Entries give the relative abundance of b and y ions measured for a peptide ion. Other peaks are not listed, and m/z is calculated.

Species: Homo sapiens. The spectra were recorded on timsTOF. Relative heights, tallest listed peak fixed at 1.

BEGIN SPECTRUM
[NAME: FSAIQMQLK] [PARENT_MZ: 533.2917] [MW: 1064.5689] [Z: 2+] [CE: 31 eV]
# m/z	intensity	label
388.255	1.00	y3
547.287	0.97	b5
647.354	0.43	y5
760.439	0.55	y6
831.476	0.49	y7
918.508	0.74	y8
END SPECTRUM

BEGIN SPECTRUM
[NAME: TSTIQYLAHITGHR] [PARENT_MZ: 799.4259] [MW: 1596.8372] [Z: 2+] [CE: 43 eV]
# m/z	intensity	label
290.135	0.97	b3
403.219	0.68	b4
583.331	1.00	y5
720.390	0.59	y6
791.427	0.38	y7
807.425	0.56	b7
904.511	0.24	y8
1067.574	0.17	y9
1195.633	0.37	y10
END SPECTRUM

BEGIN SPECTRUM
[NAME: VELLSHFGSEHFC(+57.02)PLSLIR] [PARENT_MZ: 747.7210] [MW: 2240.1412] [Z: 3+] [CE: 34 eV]
# m/z	intensity	label
229.118	0.85	b2
342.202	0.54	b3
429.747	0.83	y7 2+
488.319	0.81	y4
772.354	1.00	b13 2+
781.893	0.77	y13 2+
858.487	0.69	y7
END SPECTRUM

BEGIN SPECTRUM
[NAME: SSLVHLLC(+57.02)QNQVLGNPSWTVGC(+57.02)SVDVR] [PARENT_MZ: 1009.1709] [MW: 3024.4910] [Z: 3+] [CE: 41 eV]
# m/z	intensity	label
389.214	0.71	y3
575.315	0.46	y5
589.785	0.71	y10 2+
637.367	0.94	b6
640.824	0.71	b11 2+
681.827	0.50	y12 2+
690.359	0.36	b12 2+
735.345	0.76	y6
738.849	0.62	y13 2+
746.901	0.41	b13 2+
750.451	0.35	b7
767.359	0.44	y14 2+
792.367	0.55	y7
823.901	0.39	y15 2+
832.433	1.00	b15 2+
873.436	0.61	y16 2+
891.435	0.36	y8
992.483	0.47	y9
1017.515	0.52	b18 2+
1138.531	0.28	y20 2+
1152.583	0.34	b10
1362.647	0.40	y12
END SPECTRUM

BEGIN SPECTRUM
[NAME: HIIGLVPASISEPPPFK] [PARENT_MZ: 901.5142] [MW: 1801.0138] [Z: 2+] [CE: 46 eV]
# m/z	intensity	label
251.150	0.73	b2
364.234	0.74	b3
421.256	0.81	b4
488.287	0.54	y4
534.340	1.00	b5
585.340	0.59	y5
633.408	0.45	b6
714.382	0.59	y6
801.414	0.64	y7
888.530	0.52	b9
1001.530	0.17	y9
1072.567	0.33	y10
1169.620	0.26	y11
1217.689	0.28	b12
1438.794	0.56	y14
END SPECTRUM

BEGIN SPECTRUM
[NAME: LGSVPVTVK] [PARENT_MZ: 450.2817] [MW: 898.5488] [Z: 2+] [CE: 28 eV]
# m/z	intensity	label
258.145	0.23	b3
347.229	0.19	y3
446.297	0.51	y4
543.350	0.66	y5
642.419	0.62	y6
729.451	0.23	y7
786.472	1.00	y8
END SPECTRUM

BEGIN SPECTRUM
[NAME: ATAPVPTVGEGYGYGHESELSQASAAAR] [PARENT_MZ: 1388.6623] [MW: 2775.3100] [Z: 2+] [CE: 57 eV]
# m/z	intensity	label
475.262	0.56	y5
674.358	0.47	y7
761.390	0.24	y8
794.441	1.00	b9
1413.672	0.30	y14
1686.776	0.36	b17
END SPECTRUM

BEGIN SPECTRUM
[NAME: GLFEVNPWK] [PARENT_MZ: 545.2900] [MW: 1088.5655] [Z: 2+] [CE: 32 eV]
# m/z	intensity	label
430.245	0.55	y3
447.224	0.38	b4
643.356	0.32	y5
772.399	0.68	y6
919.467	1.00	y7
END SPECTRUM